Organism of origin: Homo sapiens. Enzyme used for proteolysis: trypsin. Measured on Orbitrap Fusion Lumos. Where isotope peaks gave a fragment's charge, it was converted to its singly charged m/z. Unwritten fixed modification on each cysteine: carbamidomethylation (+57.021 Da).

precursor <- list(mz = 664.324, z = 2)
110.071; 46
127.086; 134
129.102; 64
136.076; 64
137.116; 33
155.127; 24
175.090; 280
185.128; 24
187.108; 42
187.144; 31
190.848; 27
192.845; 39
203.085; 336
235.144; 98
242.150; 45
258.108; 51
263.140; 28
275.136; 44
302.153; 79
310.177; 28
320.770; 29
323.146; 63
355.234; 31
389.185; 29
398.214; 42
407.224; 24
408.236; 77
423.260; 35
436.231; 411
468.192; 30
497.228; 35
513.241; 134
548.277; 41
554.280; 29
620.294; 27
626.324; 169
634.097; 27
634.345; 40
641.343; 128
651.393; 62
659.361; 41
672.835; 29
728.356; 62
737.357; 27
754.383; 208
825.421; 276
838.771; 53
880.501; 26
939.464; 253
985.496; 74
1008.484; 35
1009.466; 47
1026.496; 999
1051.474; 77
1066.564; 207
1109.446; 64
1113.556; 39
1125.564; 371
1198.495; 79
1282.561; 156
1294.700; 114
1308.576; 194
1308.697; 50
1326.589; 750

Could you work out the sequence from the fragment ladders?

At charge 2+, a precursor m/z of 664.324 gives a neutral mass of 1326.633 Da.

y ladder (C-terminus first), start = water + proton (19.018):
y1 155.127: +136.109 = K(+8.01)
y3 398.214: +243.087 = tentatively D + Q, or E + N, or G + W, order unknown
y4 513.241: +115.027 = D
y5 626.324: +113.083 = L/I
y6 754.383: +128.059 = Q
y7 825.421: +71.038 = A
y8 939.464: +114.043 = N
y9 1026.496: +87.032 = S
y10 1125.564: +99.068 = V
MH+ minus the last y ion: 202.08 = tentatively A + M, or D + S, or T + T, order unknown

Starting from a proton (1.007), the b series reads from the N-terminus:
b2 203.085: +202.078 = tentatively A + M, or D + S, or T + T, order unknown
b3 302.153: +99.068 = V
b4 389.185: +87.032 = S

Combined: <gap 202.078>VSNAQLD<gap 243.087>K(+8.01). These steps give only the mass of each gap. I and L are not distinguished.

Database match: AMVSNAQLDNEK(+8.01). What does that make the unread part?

AM accounts for the 202.078 gap (calc. 202.078).
NE accounts for the 243.087 gap (calc. 243.086).
Calculated mass 1326.633 Da; observed 1326.633 Da.

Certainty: almost certain, 99%
Annotated peaks: y1-H2O = 137.116 | y1 = 155.127 | a2 = 175.090 | VS internal = 187.108 | b2 = 203.085 | QL internal = 242.150 | b3 = 302.153 | b4 = 389.185 | y3 = 398.214 | y4 = 513.241 | y10-H2O²⁺ = 554.280 | y11-NH3²⁺ = 620.294 | y5 = 626.324 | y6-NH3 = 737.357 | y6 = 754.383 | y7 = 825.421 | y8 = 939.464 | y9-H2O = 1008.484 | y9-NH3 = 1009.466 | y9 = 1026.496 | y10 = 1125.564